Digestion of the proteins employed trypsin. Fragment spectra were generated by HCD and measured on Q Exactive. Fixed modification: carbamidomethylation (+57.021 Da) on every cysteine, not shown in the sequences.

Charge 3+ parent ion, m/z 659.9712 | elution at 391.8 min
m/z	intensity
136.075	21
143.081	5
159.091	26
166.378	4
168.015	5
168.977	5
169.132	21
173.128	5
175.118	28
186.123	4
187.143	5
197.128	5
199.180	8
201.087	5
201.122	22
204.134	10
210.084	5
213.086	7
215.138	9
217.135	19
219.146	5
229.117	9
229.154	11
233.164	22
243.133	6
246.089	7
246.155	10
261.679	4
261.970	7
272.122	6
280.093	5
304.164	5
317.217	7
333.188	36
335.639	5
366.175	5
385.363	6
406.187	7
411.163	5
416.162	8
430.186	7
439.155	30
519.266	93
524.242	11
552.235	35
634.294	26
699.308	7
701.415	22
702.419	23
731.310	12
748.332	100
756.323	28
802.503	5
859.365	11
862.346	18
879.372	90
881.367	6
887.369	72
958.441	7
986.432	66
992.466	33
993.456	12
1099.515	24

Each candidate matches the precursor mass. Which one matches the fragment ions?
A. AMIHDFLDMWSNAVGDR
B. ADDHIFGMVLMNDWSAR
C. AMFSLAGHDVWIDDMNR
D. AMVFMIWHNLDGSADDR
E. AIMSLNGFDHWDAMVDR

Final answer: B, ADDHIFGMVLMNDWSAR.

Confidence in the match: near certain, 99%
Assigned peaks:
m/z 748.33: y(6)
m/z 519.27: y(4)
m/z 879.37: y(7)
m/z 887.37: b(8)
m/z 986.43: b(9)
m/z 333.19: y(3)
m/z 552.24: b(5)
m/z 992.47: y(8)
m/z 439.16: b(4)
m/z 175.12: y(1)
m/z 756.32: b(7)
m/z 634.29: y(5)
m/z 159.09: W immonium
m/z 1099.52: b(10)
m/z 862.35: y(7)-NH3
m/z 731.31: y(6)-NH3
m/z 524.24: a(5)
m/z 246.16: y(2)
m/z 958.44: a(9)
m/z 246.09: int. MN
m/z 699.31: b(6)
m/z 366.18: int. DHI
m/z 411.16: a(4)